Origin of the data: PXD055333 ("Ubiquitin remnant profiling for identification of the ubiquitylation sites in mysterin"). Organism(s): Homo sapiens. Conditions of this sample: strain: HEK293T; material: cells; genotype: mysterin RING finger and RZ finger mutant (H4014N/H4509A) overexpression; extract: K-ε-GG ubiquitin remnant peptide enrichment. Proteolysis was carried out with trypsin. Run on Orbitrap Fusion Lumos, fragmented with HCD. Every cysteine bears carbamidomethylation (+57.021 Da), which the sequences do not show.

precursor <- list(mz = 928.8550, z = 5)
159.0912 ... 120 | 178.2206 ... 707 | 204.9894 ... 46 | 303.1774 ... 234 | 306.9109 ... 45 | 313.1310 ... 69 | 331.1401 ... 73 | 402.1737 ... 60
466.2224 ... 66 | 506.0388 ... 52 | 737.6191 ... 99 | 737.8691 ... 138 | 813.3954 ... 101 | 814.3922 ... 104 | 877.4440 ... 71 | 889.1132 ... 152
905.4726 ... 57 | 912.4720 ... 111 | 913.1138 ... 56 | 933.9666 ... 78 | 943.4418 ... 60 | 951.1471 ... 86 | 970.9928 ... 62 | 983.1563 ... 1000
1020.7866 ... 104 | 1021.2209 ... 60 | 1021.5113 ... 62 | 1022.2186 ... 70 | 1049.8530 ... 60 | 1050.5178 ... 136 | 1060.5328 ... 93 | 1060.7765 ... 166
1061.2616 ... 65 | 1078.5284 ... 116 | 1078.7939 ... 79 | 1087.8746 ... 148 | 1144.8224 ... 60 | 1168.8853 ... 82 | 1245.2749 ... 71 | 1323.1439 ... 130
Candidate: GSWACSIFDLK[GG]NSLPDALLPNLLDRTPNEEIDRQNDDQR (90%)
Formula: C197H311N59O69S | Calculated monoisotopic mass: 4639.2361 Da | Mass error: +0.5 ppm | Bonds covered: 9 of 38 | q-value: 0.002 | Protein: Dedicator of cytokinesis protein 7 (DOCK7, Q96N67) | Location: 189-227 | Taxon: Homo sapiens | Observed mass: 4639.239 Da | Residues whose order the peaks leave open: G1-W3, C5-K11, S13-L14, P15-L19, P20-D24, R25-D32, R33-D37, Q38-R39
Labelled peaks: W immonium = 159.0912, y2 = 303.1774, b3-H2O = 313.1310, b3 = 331.1401, b4 = 402.1737, y7 2+ = 466.2224, y20 3+ = 813.3954, y15 2+ = 943.4418, y25 3+ = 983.1563, y27 3+ = 1049.8530, y28 3+ = 1087.8746